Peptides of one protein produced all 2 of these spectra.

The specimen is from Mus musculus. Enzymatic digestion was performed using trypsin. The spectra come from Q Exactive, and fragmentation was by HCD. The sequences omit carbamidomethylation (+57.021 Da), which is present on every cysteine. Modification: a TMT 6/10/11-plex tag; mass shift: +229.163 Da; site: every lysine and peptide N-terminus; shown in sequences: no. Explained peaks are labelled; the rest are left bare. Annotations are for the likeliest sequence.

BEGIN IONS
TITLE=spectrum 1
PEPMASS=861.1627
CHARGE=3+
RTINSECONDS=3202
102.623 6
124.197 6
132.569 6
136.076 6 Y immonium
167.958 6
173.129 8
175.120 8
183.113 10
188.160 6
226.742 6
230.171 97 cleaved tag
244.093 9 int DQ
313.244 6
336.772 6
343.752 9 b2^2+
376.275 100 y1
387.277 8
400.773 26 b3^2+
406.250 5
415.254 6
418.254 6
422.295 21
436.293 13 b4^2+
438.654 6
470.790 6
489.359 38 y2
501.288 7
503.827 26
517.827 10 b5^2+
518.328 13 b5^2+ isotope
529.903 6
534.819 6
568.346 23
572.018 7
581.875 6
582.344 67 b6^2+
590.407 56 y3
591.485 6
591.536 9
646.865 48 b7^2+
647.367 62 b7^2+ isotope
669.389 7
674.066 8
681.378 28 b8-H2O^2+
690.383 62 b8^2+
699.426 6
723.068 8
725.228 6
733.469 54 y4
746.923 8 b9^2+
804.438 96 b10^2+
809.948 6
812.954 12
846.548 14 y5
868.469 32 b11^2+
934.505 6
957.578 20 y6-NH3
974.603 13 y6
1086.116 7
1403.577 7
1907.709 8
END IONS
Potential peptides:
  VKNAYEESLDQLE(me)TLK: 0.90

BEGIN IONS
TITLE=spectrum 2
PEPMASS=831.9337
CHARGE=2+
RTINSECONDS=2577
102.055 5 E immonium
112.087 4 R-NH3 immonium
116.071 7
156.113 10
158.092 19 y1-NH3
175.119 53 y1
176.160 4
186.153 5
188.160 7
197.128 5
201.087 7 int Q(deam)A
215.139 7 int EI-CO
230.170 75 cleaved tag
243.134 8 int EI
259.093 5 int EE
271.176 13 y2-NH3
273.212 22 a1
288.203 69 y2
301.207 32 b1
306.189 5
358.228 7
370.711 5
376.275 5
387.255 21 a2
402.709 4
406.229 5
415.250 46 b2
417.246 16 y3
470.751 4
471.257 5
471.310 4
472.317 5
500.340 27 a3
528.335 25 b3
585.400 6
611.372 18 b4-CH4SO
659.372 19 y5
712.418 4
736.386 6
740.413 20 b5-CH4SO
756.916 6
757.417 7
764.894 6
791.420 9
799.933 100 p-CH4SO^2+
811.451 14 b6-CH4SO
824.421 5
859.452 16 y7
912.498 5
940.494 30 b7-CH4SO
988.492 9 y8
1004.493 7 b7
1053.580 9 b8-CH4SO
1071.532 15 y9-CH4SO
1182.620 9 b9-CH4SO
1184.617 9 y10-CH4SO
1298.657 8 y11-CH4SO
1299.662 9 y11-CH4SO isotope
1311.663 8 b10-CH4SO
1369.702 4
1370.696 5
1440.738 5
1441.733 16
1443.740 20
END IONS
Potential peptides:
  ANLM(ox)Q(deam)AEIEELR: 0.99

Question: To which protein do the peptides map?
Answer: Myosin-4 (Myh4, Q5SX39).